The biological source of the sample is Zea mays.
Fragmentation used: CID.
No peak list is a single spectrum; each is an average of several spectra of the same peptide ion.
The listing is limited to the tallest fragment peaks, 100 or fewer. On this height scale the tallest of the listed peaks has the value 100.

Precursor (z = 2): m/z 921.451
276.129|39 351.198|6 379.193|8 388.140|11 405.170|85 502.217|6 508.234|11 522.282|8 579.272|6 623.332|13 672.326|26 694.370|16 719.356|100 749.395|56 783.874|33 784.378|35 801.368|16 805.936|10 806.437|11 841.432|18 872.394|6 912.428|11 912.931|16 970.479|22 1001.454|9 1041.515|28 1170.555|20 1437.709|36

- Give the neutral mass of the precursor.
  (m/z − 1.00728) × 2 = 1840.887 Da.

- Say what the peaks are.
  - 522.282: y4
- 623.332: y5
- 694.370: y6
- 841.432: y7
- 970.479: y8
- 1041.515: y9
- 1170.555: y10
- 1437.709: y13
- 719.356: y13^2
- 783.874: y14^2
- 276.129: b2
- 405.170: b3
- 502.217: b4
- 672.326: b6
- 801.368: b7
- 872.394: b8
- 1001.454: b9
- 388.140: b3-17
- 912.428: parent-18^2
- 912.931: parent-17^2
- 784.378: y14^2 isotope

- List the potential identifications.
  #1 FQEPGLEAEFATFDLK: 99%

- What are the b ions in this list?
  b2, b3, b4, b6, b7, b8 and b9.

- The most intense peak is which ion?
  It is y13^2 at m/z 719.356: the last 13 residues (PGLEAEFATFDLK), charge 2+.